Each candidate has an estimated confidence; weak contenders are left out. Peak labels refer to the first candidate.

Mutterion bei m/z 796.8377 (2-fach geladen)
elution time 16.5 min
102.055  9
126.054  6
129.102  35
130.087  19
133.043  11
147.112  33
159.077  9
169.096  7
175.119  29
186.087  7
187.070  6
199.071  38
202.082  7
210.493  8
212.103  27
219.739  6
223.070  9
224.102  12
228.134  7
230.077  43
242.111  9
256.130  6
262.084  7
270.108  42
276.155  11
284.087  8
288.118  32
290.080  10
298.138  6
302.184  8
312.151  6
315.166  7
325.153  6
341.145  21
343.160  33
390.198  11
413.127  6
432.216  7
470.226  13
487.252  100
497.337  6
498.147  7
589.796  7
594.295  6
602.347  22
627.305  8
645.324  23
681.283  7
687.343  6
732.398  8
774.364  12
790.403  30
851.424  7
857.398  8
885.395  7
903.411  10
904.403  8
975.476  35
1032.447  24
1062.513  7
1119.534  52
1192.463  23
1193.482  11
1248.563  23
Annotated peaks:
y1 +K	147.112
y2 +E	276.155
y3 +N	390.198
y4 +P	487.252
y6 +GT	645.324
y7 +E	774.364
y8 +E	903.411
y9 +E	1032.447
y10 +C(+57.02)	1192.463
b3 +ESA	288.118
y1-H2O	129.102
y1-NH3	130.087
y4-NH3	470.226
y6-H2O	627.305
y8-H2O	885.395
b2-H2O	199.071
b3-H2O	270.108
a1	102.055
int(SA)	159.077
int(EG)	187.070
int(PN)	212.103
int(GTP)	256.130
int(C(+57.02)E-CO)	262.084
int(C(+57.02)E)	290.080
int(PNE)	341.145
immonium C(cam)	133.043
Peptide call: ESALC(+57.02)EEEGTPNEK, near certain, 99%
Modifications: carbamidomethylation on C5 | Calculated mass: 1591.6672 Da | Matched intensity: 53% | Cleavages seen: 10 of 13 | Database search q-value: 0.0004 | Protein: Formidase (PHATRDRAFT_54476, B7FYS6) | Location: 172-185 | Residues whose order the peaks leave open: E1-A3, G9-T10

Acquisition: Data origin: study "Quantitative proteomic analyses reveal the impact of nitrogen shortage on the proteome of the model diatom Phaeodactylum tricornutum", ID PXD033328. organism=Phaeodactylum tricornutum. The study provides a reference proteome of the model diatom Phaeodactylum tricornutum under nitrogen shortage. Cells were grown for 7 days in triplicate flasks in nitrogen-rich (10N10P) or nitrate-free (00N10P) artificial seawater medium, and proteomes were compared by label-free quantitative proteomics. Sample details: strain: Pt1 CCMP2561; material: cells; time: 7 days. The digest was prepared with trypsin. Acquisition details: instrument Q Exactive HF, fragmentation HCD.